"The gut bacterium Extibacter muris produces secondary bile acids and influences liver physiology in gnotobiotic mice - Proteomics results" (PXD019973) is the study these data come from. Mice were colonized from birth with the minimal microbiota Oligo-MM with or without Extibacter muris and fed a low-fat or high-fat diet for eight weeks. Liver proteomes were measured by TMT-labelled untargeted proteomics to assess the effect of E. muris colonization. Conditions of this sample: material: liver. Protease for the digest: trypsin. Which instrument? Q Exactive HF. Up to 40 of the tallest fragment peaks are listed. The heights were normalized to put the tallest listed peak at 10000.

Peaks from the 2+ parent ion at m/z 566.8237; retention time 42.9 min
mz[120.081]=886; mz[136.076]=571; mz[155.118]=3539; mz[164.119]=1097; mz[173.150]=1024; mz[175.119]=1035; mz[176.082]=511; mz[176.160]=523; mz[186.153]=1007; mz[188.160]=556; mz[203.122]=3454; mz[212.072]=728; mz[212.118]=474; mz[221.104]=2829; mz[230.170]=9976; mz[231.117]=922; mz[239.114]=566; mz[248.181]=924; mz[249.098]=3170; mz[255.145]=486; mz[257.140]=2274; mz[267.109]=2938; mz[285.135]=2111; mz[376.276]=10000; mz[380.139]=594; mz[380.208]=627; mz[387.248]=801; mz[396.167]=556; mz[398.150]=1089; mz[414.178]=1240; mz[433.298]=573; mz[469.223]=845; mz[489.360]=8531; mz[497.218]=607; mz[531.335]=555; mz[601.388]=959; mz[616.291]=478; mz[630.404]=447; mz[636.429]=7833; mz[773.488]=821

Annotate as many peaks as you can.
120.081 immonium F; 203.122 a2; 230.170 cleaved tag; 231.117 b2; 239.114 internal EH-CO; 249.098 internal EH-H2O; 257.140 internal HF-CO; 267.109 internal EH; 285.135 internal HF; 376.276 y1; 380.139 internal MEH-H2O; 387.248 y4^2; 396.167 internal EHF-H2O; 398.150 internal MEH; 414.178 internal EHF; 469.223 a4; 489.360 y2; 497.218 b4; 636.429 y3; 773.488 y4

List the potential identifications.
VMEHFIK[TMT6plex] [98%]

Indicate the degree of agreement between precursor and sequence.
Calc. m/z 566.8229, error +1.3 ppm.